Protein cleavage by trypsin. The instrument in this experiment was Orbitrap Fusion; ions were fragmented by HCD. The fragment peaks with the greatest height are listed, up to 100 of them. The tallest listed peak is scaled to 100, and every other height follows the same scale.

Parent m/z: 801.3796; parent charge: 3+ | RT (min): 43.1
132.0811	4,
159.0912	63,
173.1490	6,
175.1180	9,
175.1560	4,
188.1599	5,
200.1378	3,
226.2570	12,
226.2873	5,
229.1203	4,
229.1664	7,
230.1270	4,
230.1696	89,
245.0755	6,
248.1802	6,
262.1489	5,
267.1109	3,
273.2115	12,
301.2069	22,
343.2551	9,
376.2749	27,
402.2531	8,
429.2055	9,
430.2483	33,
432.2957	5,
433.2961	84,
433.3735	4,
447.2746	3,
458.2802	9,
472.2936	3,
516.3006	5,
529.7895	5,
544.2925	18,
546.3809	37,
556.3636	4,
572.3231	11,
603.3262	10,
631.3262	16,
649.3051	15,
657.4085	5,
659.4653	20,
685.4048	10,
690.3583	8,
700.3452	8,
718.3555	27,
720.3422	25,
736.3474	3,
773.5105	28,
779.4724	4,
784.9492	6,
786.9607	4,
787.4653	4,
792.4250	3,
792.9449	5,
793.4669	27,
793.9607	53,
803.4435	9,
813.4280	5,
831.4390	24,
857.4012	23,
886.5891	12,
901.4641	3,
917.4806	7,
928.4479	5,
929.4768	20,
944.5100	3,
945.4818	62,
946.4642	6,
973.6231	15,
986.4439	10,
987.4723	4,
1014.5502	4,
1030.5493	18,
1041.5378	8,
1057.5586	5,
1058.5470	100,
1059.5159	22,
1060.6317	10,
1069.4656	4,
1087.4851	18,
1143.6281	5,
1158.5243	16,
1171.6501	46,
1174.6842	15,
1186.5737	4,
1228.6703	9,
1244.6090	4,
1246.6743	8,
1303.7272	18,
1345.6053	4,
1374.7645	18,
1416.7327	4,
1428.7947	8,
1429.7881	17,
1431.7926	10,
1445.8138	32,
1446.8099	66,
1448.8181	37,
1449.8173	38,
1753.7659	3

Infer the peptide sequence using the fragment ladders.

With m/z 801.3796 and charge 3+, the precursor has a neutral mass of 2401.117 Da.

y ions read from the C-terminal end; the starting point is water plus a proton (19.018):
y1 175.1180: +156.1002 = R
y2 262.1489: +87.0309 = S
y ion 649.3051: +387.1562 = an unresolved gap
y ion 720.3422: +71.0371 = A
y ion 857.4012: +137.0590 = H
y ion 986.4439: +129.0427 = E
y ion 1087.4851: +101.0412 = T
y ion 1158.5243: +71.0392 = A
Gap between the last y ion and the whole peptide (MH+): 1243.60 = an unresolved gap

b ladder, starting at 1.007 for a proton, read from the N-terminus:
b1 343.2551: +342.2478 = L/I with the terminal +229.16
b2 458.2802: +115.0251 = D
b3 572.3231: +114.0429 = N
b4 685.4048: +113.0817 = L/I
b6 929.4768: +244.0720 = a mass that would fit D + E, or M(+15.99) + P
b8 1244.6090: +315.1322 = a mass that would fit E + W

From these steps alone: (tmt)-LDNL[gap 244.0720][gap 315.1322]ATEHA[gap 387.1562]SR. L = Leu or Ile.

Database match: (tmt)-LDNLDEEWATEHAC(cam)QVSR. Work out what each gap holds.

244.0720: DE, 244.070 by calculation
315.1322: EW, 315.122 by calculation
387.1562: C(cam)QV, 387.158 by calculation
Calculated mass 2401.117 Da; observed 2401.117 Da.

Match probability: 99%
Identified fragments:
175.1180,y(1)+ +R
262.1489,y(2)+ +S
649.3051,y(5)+ +C(cam)QV
720.3422,y(6)+ +A
857.4012,y(7)+ +H
429.2055,y(7)++
986.4439,y(8)+ +E
1087.4851,y(9)+ +T
1158.5243,y(10)+ +A
343.2551,b(1)+ +(tmt)-L
458.2802,b(2)+ +D
572.3231,b(3)+ +N
685.4048,b(4)+ +L
929.4768,b(6)+ +DE
1244.6090,b(8)+ +EW
1069.4656,y(9)-H2O+
657.4085,a(4)+
159.0912,immonium W
230.1696,intact tag